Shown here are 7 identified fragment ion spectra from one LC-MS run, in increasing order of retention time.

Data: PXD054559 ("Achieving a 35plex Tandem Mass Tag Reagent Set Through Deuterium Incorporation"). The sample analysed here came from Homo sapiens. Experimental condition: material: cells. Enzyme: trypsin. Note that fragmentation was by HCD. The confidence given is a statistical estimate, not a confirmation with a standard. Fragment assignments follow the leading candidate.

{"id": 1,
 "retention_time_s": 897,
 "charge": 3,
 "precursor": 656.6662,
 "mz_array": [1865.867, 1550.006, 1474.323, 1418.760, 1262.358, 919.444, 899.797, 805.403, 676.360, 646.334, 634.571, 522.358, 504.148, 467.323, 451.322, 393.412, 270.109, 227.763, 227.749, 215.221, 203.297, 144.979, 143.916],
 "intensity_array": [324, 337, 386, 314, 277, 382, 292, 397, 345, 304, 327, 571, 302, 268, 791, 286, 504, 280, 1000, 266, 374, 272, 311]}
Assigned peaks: 451.322 [y1]; 522.358 [y2]; 676.360 [b3]; 805.403 [b4]; 919.444 [b5]; 270.109 [PGD internal]
Rank 1: (tmtpro)-QNEENPGDEEAK(tmtpro)
Est. probability: 90%
Modified residues: a TMTpro tag on the N-terminus and a TMTpro tag on K12
Source protein: Transcriptional regulator ATRX (ATRX, P46100)
Precursor neutral mass: 1966.977 Da

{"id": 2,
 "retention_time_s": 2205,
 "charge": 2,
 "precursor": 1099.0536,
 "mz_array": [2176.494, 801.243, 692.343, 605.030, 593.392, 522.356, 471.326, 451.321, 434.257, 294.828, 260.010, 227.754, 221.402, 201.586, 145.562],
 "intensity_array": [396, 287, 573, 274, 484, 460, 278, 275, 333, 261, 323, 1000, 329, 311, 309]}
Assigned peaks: 451.321 [y1]; 522.356 [y2]; 593.392 [y3]; 434.257 [b1]; 692.343 [b3]
Rank 1: (tmtpro)-EEEPEAEEEEVAAK(tmtpro)
Est. probability: 90%
Modified residues: a TMTpro tag on the N-terminus and a TMTpro tag on K14
Source protein: Neurofilament medium polypeptide (NEFM, P07197)
Precursor neutral mass: 2196.093 Da

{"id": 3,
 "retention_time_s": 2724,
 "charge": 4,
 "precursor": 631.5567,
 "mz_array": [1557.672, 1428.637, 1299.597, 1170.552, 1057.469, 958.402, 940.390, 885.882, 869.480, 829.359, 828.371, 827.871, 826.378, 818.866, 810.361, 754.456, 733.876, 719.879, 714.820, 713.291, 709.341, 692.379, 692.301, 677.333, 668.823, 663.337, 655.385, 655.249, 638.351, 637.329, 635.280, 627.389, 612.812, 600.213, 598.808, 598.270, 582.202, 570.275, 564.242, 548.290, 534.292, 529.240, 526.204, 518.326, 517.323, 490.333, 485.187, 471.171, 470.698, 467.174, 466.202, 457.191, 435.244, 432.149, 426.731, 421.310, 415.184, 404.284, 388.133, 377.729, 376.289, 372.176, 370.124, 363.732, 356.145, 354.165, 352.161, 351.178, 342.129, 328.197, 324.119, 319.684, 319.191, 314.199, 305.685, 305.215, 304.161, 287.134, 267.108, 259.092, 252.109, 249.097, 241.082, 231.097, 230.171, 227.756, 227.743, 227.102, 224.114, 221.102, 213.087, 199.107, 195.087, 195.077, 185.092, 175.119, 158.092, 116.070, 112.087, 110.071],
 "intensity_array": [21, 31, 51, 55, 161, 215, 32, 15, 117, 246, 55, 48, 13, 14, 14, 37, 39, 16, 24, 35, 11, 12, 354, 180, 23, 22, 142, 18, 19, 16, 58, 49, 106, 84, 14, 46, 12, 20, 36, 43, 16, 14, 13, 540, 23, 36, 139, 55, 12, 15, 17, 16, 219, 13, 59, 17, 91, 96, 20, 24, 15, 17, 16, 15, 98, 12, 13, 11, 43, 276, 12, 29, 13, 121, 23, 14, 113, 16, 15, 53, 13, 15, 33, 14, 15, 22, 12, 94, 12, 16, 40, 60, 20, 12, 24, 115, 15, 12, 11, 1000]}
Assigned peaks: 175.119 [y1]; 304.161 [y2]; 564.242 [y4]; 635.280 [y5]; 692.301 [y6]; 829.359 [y7]; 415.184 [y7²⁺]; 958.402 [y8]; 1057.469 [y9]; 529.240 [y9²⁺]; 1170.552 [y10]; 1299.597 [y11]; 1428.637 [y12]; 714.820 [y12²⁺]; 1557.672 [y13]; 827.871 [y14²⁺]; 404.284 [b1]; 518.326 [b2]; 655.385 [b3]; 328.197 [b3²⁺]; 754.456 [b4]; 377.729 [b4²⁺]; 869.480 [b5]; 435.244 [b5²⁺]; 548.290 [b7²⁺]; 612.812 [b8²⁺]; 677.333 [b9²⁺]; 733.876 [b10²⁺]; 158.092 [y1-NH3]; 287.134 [y2-NH3]; 940.390 [y8-H2O]; 470.698 [y8-H2O²⁺]; 818.866 [y14-H2O²⁺]; 638.351 [b3-NH3]; 319.191 [b3-H2O²⁺]; 319.684 [b3-NH3²⁺]; 426.731 [b5-NH3²⁺]; 668.823 [b9-NH3²⁺]; 376.289 [a1]; 490.333 [a2]; 627.389 [a3]; 185.092 [DP-CO internal]; 195.087 [HG internal]; 199.107 [PE-CO internal]; 213.087 [DP internal]; 224.114 [NH-CO internal]; 227.102 [PE internal]; 231.097 [EE-CO internal]; 241.082 [EE-H2O internal]; 249.097 [EH-H2O internal]; 252.109 [NH internal]; 259.092 [EE internal]; 267.108 [EH internal]; 324.119 [DPE-H2O internal]; 342.129 [DPE internal]; 351.178 [NHV internal]; 352.161 [HVD internal]; 354.165 [EEI-H2O internal]; 356.145 [PEE internal]; 370.124 [EEE-H2O internal]; 372.176 [EEI internal]; 388.133 [EEE internal]; 466.202 [NHVD internal]; 471.171 [DPEE internal]; 485.187 [PEEE internal]; 598.270 [PEEEI internal]; 110.071 [immonium H]; 112.087 [immonium R-NH3]; 305.215 [tag ion]; 828.371 [y14²⁺ isotope]
Rank 1: (tmtpro)-VNHVDPEEEIVEHGAMEER
Est. probability: 99%
Modified residues: a TMTpro tag on the N-terminus
Source protein: Sperm-associated antigen 5 (SPAG5, Q96R06)
Precursor neutral mass: 2522.198 Da

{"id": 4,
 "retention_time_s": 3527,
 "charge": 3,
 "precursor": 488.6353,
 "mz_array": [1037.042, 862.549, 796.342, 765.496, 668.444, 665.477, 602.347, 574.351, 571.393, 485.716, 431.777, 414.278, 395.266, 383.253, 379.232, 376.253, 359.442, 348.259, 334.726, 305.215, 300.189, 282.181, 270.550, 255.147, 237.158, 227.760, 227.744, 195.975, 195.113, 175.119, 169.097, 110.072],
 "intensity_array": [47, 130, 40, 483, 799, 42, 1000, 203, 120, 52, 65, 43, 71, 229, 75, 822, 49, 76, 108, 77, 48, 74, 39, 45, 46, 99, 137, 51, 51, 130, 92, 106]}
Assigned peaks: 175.119 [y1]; 571.393 [y5]; 668.444 [y6]; 334.726 [y6²⁺]; 765.496 [y7]; 383.253 [y7²⁺]; 862.549 [y8]; 431.777 [y8²⁺]; 376.253 [b1]; 602.347 [b3]; 348.259 [a1]; 574.351 [a3]; 169.097 [PA internal]; 195.113 [PP internal]; 282.181 [PAL internal]; 379.232 [PPAL internal]; 395.266 [PALI internal]; 305.215 [tag ion]
Rank 1: (tmtpro)-APEPPPALIVR
Est. probability: 99%
Modified residues: a TMTpro tag on the N-terminus
Source protein: 3'-5' RNA helicase YTHDC2 (YTHDC2, Q9H6S0)
Precursor neutral mass: 1462.884 Da

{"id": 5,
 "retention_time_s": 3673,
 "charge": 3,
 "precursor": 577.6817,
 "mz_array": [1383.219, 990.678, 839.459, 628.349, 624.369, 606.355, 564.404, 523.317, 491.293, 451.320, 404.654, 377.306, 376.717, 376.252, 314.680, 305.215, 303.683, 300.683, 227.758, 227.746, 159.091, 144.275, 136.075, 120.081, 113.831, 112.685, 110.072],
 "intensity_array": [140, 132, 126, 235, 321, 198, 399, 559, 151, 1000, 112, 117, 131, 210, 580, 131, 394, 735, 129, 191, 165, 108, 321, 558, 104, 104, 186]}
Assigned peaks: 451.320 [y1]; 564.404 [y2]; 376.252 [b1]; 523.317 [b2]; 624.369 [b3]; 839.459 [b5]; 606.355 [b3-H2O]; 120.081 [immonium F]; 305.215 [tag ion]
Rank 1: (tmtpro)-AFTQSTNLIK(tmtpro)
Est. probability: 99%
Modified residues: a TMTpro tag on the N-terminus and a TMTpro tag on K10
Source protein: Zinc finger protein 629 (ZNF629, Q9UEG4)
Precursor neutral mass: 1730.023 Da

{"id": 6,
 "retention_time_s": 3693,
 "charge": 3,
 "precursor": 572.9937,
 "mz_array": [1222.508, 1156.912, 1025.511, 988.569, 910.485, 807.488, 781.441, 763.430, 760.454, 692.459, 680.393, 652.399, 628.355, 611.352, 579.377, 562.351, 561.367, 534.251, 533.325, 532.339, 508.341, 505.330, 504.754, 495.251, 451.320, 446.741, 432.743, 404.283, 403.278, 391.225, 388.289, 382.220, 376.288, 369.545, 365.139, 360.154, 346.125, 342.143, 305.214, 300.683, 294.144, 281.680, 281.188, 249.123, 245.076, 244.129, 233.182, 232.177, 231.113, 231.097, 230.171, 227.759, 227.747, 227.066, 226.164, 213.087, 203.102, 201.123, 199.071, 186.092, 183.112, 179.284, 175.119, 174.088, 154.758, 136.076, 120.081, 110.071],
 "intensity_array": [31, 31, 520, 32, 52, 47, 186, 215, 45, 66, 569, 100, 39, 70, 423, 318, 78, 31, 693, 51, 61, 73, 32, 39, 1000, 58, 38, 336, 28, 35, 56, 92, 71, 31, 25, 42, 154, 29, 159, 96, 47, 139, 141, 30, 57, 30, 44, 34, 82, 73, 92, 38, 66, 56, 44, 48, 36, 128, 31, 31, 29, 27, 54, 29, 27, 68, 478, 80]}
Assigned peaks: 451.320 [y1]; 226.164 [y1²⁺]; 579.377 [y2]; 692.459 [y3]; 807.488 [y4]; 404.283 [b1]; 533.325 [b2]; 680.393 [b3]; 781.441 [b4]; 910.485 [b5]; 1025.511 [b6]; 561.367 [y2-H2O]; 562.351 [y2-NH3]; 281.680 [y2-NH3²⁺]; 763.430 [b4-H2O]; 376.288 [a1]; 505.330 [a2]; 652.399 [a3]; 203.102 [TE-CO internal]; 213.087 [TE-H2O internal]; 227.066 [ED-H2O internal]; 231.097 [TE internal]; 231.113 [FT-H2O internal]; 245.076 [ED internal]; 249.123 [FT internal]; 346.125 [TED internal]; 120.081 [immonium F]; 305.214 [tag ion]
Rank 1: (tmtpro)-VEFTEDLQK(tmtpro)
Est. probability: 99%
Modified residues: a TMTpro tag on the N-terminus and a TMTpro tag on K9
Source protein: Unconventional prefoldin RPB5 interactor 1 (URI1, O94763)
Precursor neutral mass: 1715.959 Da

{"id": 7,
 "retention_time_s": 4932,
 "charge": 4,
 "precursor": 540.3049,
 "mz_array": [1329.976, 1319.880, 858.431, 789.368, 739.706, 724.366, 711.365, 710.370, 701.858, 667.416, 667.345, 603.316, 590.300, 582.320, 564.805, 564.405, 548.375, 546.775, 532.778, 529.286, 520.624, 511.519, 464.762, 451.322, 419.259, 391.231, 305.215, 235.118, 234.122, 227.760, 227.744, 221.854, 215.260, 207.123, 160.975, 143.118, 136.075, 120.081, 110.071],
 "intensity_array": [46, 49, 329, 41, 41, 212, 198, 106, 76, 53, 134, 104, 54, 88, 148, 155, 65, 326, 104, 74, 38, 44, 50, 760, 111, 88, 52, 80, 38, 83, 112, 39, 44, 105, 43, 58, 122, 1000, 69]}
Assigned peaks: 451.322 [y1]; 564.405 [y2]; 419.259 [b1]; 582.320 [b2]; 711.365 [b3]; 858.431 [b4]; 546.775 [b6²⁺]; 603.316 [b7²⁺]; 667.345 [b8²⁺]; 724.366 [b9²⁺]; 207.123 [PH-CO internal]; 235.118 [PH internal]; 590.300 [PHLQN internal]; 110.071 [immonium H]; 120.081 [immonium F]; 136.075 [immonium Y]; 305.215 [tag ion]
Rank 1: (tmtpro)-NYEFPHLQNFIK(tmtpro)
Est. probability: 99%
Modified residues: a TMTpro tag on the N-terminus and a TMTpro tag on K12
Source protein: Bis(5'-adenosyl)-triphosphatase ENPP4 (ENPP4, Q9Y6X5)
Precursor neutral mass: 2157.190 Da